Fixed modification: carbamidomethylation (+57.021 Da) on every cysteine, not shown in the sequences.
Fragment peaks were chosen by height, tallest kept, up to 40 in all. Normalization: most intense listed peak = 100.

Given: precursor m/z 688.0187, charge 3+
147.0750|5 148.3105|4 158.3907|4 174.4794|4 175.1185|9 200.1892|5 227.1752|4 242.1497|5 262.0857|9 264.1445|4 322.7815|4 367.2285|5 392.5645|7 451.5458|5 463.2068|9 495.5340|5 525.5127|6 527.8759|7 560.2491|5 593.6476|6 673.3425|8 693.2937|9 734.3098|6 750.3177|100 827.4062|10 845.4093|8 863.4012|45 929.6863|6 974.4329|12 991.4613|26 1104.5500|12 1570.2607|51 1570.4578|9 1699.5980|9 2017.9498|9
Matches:
* NM(ox)AQVLATLLQLGTECQR | 99%
Mods: oxidation on M2
Chemical formula: C85H148N26O29S2
Theoretical neutral mass: 2061.0347 Da
Error: -0.2 ppm
Backbone bonds with an ion: 10 of 17
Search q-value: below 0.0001
Protein match: Calponin (A0A3Q0KL35)
Taxon: Schistosoma mansoni
Neutral mass: 2061.034 Da
Stretches of unproven order: N1-M2, A3-V5, L6-T8, T14-E15, C16-Q17
Fragment annotation: 175.1185 = y1, 227.1752 = LL internal, 242.1497 = LQ internal, 262.0857 = b2, 463.2068 = y3, 560.2491 = b5, 693.2937 = y5, 750.3177 = y6, 827.4062 = b8-H2O, 845.4093 = b8, 863.4012 = y7, 974.4329 = y8-NH3, 991.4613 = y8, 1104.5500 = y9

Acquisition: The analysed material came from Schistosoma mansoni. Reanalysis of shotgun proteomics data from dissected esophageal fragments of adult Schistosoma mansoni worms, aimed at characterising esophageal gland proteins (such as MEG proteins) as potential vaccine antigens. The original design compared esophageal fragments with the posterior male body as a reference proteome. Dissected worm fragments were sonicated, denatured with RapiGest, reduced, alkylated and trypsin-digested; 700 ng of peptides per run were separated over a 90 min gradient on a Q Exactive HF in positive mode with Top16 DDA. Experimental condition: material: esophageal fragment of adult worm; time: adult, 45 days after mouse infection. enzyme=trypsin. MS used: Q Exactive HF.